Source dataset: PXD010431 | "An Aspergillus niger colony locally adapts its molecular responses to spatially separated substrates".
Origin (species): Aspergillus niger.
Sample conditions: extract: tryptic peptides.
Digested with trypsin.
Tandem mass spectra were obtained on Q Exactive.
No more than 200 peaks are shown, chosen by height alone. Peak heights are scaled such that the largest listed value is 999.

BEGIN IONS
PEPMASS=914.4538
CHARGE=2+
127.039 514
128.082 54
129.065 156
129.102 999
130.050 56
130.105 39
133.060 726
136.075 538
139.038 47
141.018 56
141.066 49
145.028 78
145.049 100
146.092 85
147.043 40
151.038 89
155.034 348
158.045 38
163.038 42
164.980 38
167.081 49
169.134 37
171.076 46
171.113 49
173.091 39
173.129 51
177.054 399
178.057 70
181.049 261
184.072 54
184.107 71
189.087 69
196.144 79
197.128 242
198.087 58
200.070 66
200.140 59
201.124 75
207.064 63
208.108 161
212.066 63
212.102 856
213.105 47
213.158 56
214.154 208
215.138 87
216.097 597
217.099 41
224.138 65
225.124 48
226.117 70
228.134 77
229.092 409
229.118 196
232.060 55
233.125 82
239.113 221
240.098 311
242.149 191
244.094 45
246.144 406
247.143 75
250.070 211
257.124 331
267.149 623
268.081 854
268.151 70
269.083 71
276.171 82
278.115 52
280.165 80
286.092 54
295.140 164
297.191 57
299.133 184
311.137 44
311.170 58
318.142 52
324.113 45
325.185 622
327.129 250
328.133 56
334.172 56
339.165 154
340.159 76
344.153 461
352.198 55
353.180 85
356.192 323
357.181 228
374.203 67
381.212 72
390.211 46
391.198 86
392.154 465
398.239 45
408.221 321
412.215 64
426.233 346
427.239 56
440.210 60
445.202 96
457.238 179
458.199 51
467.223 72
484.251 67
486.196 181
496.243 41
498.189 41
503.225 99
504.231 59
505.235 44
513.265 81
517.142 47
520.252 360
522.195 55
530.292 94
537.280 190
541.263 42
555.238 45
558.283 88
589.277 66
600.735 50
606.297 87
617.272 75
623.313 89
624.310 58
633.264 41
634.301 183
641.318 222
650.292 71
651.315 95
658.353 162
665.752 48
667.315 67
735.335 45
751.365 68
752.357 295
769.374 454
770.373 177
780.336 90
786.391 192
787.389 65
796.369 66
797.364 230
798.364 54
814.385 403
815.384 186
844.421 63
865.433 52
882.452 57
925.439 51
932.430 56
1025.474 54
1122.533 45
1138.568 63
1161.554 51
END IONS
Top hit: FFKNNYPNLTSQQLN
Estimated probability: 99%
Close rivals: n/a
Molecular formula: C83H122N22O25 | Calculated mass: 1826.8951 Da | Error: -1.1 ppm | Share of listed intensity explained: 35% | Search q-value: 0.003 | Observed mass: 1826.893 Da | Order taken from the database: K3-N4, P7-N8, T10-Q12
Marked peaks:
- 133.060: y1
- 136.075: imm Y
- 228.134: y2-H2O
- 229.118: y2-NH3
- 246.144: y2
- 267.149: a2
- 268.151: a2 M+1
- 295.140: b2
- 325.185: PNL internal
- 344.153: SQQ internal
- 356.192: y3-H2O
- 357.181: y3-NH3
- 374.203: y3
- 390.211: FKN internal
- 392.154: NNY internal
- 426.233: PNLT internal
- 427.239: PNLT internal M+1
- 445.202: TSQQ internal
- 457.238: SQQL internal
- 484.251: y4-H2O
- 513.265: PNLTS internal
- 520.252: b4-NH3
- 537.280: b4
- 634.301: b5-NH3
- 641.318: PNLTSQ internal
- 651.315: b5
- 786.391: y7-NH3
- 787.389: y7-NH3 M+1
- 796.369: b6-H2O
- 797.364: b6-NH3
- 798.364: b6-NH3 M+1
- 814.385: b6
- 815.384: b6 M+1
- 1025.474: b8
- 1138.568: b9